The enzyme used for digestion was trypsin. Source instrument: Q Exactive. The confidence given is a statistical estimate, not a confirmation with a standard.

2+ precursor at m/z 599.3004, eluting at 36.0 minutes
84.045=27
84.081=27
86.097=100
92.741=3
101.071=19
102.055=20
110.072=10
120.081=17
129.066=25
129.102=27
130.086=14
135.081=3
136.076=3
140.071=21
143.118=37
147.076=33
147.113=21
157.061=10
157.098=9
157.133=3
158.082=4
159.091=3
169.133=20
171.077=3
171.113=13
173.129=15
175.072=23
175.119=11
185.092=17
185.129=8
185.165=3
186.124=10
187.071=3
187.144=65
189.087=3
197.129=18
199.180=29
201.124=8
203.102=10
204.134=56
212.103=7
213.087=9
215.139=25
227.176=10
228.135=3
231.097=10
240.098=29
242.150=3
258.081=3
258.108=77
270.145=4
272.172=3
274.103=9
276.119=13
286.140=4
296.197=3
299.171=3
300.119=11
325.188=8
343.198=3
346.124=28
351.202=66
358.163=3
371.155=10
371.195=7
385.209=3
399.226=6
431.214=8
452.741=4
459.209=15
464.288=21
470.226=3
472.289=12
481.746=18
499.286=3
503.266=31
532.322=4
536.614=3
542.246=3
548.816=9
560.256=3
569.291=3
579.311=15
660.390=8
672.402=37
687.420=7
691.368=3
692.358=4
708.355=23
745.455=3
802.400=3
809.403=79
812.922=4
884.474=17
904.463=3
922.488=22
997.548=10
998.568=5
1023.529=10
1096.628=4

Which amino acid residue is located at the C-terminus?
Lysine (K).

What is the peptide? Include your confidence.
SSTLTEDIFGK, 90%

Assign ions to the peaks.
84.045	Imm-E-H2O
84.081	Imm-K-NH3
86.097	Imm-L/I
102.055	Imm-E
120.081	Imm-F
129.102	y1-H2O+
130.086	y1-NH3+
147.076	a2+
147.113	y1+
157.061	b2-H2O+
171.077	int ST-H2O
175.072	b2+
186.124	y2-H2O+
187.144	int TL-CO
189.087	int ST
197.129	int TL-H2O
203.102	int TE-CO
204.134	y2+
213.087	int TE-H2O
215.139	int TL
231.097	int TE
258.108	b3-H2O+
276.119	b3+
346.124	int TED
351.202	y3+
358.163	int EDI
371.195	b4-H2O+
452.741	y8-H2O++
459.209	int LTED
464.288	y4+
503.266	y9-H2O++
579.311	y5+
708.355	y6+
809.403	y7+
922.488	y8+
1023.529	y9+

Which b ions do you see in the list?
b2 and b3.